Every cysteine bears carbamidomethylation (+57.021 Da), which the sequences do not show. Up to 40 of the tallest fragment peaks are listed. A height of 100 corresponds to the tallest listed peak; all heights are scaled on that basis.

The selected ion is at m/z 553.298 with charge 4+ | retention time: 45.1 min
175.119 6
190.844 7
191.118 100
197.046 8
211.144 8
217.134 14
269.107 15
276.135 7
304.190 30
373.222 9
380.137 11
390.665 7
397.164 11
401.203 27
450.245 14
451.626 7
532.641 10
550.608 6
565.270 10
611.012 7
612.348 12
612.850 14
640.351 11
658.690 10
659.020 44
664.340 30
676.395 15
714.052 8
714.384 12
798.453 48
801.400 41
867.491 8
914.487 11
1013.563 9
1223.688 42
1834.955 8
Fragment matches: y1 +R 175.119; y3 +FQ 450.245; y4 +D 565.270; y5 +V 664.340; y6 +H 801.400; y6(2+) 401.203; y7 +L 914.487; y10 +PLV 1223.688; y10(2+) 612.348; y11(2+) +K 676.395; y13(2+) +PF 798.453; y13(3+) 532.641; a2 191.118; internal PL 211.144; internal MH 269.107; internal FQ 276.135; internal PFK 373.222; internal QMH 397.164; y10(2+)+i 612.850
Top candidate: AFQMHPFKPLVLHVDFQR
Confidence: confident
Competing matches: nothing close
PTMs: none
Calculated mass: 2209.1619 Da
Intensity explained: 68%
Protein match: Large ribosomal subunit protein bL25 (rplY, Q0KEP9)
Taxon: Cupriavidus necator
Neutral mass: 2209.163 Da

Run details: Origin (species): Cupriavidus necator H16. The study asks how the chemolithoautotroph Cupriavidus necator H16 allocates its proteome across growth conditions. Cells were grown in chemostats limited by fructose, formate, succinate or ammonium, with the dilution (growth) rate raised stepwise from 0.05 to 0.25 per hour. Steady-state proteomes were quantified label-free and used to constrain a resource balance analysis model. Sample details: strain: H16 (DSM 428); genome: GCA_000009285.2; material: whole cells; setting: chemostat steady state; medium: minimal medium, ammonium limitation (fructose carbon source); dilution rate: 0.20 per hour. The proteins had been digested by trypsin. Spectra were recorded on Q Exactive HF using HCD fragmentation.